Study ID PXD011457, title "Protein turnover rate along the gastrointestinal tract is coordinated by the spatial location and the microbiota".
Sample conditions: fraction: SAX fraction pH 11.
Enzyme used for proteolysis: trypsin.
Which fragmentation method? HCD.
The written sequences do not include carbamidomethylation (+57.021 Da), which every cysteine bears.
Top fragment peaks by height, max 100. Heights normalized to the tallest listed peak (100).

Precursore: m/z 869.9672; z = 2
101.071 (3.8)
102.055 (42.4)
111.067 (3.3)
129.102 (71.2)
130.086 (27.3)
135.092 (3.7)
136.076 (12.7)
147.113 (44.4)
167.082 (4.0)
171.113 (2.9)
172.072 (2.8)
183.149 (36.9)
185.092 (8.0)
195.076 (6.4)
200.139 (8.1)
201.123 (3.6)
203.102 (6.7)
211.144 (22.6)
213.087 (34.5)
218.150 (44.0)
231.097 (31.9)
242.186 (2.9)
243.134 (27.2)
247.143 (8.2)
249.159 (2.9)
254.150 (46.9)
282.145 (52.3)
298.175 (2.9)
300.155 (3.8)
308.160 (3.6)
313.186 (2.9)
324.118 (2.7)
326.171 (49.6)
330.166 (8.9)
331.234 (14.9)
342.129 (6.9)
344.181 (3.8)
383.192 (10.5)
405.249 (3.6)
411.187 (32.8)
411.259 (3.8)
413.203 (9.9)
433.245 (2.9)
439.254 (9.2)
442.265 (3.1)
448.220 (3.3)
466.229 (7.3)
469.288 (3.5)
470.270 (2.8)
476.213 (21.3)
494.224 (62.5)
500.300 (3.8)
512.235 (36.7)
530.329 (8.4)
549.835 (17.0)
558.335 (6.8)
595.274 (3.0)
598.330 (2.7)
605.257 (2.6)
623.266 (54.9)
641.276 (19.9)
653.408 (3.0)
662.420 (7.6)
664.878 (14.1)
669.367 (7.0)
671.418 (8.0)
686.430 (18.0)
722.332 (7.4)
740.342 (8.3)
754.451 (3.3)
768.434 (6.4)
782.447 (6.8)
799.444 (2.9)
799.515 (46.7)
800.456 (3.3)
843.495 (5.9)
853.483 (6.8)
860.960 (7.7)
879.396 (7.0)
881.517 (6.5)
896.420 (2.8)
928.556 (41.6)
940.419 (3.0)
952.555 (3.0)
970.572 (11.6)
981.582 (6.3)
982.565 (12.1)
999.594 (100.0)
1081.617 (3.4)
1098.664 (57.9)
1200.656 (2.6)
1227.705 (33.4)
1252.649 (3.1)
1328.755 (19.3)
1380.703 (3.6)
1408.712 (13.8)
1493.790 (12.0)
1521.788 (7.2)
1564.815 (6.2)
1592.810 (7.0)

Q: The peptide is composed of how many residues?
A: It contains 16 residues.

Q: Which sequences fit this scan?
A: (-17.03)-QGLETEVAELRAQLAK
Posterior probability: 99%

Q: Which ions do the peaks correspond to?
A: {"101.071": "immonium Q", "102.055": "immonium E", "129.102": "y1-18", "130.086": "y1-17", "147.113": "y1", "171.113": "internal GL", "200.139": "y2-18", "201.123": "y2-17", "203.102": "internal ET-28", "213.087": "internal ET-18", "218.150": "y2", "231.097": "internal ET", "243.134": "internal LE", "254.150": "a3", "282.145": "b3", "300.155": "internal GLE", "313.186": "internal AQL", "326.171": "internal LET-18", "330.166": "internal TEV", "331.234": "y3", "344.181": "internal LET", "383.192": "a4", "411.187": "b4", "442.265": "y4-17", "469.288": "internal LRAQ", "470.270": "internal AELR", "494.224": "b5-18", "500.300": "y9^2", "512.235": "b5", "530.329": "y5", "549.835": "y10^2", "623.266": "b6-18", "641.276": "b6", "664.878": "y12^2", "686.430": "y6", "722.332": "b7-18", "740.342": "b7", "799.515": "y7", "860.960": "precursor-18^2", "928.556": "y8", "940.419": "b9", "981.582": "y9-18", "982.565": "y9-17", "999.594": "y9", "1098.664": "y10", "1227.705": "y11", "1328.755": "y12", "1380.703": "a13", "1408.712": "b13", "1493.790": "a14", "1521.788": "b14"}

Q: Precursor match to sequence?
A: Against the calculated m/z of 869.9703, the error is -3.6 ppm.

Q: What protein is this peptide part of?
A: Lamin-B2 (Lmnb2, P21619), residues 149 to 164.

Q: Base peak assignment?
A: The peak at m/z 999.594 comes from y9, that is, the last 9 residues (AELRAQLAK), charge 1+.

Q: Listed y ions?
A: y1, y2, y3, y5, y6, y7, y8, y9, y10, y11 and y12.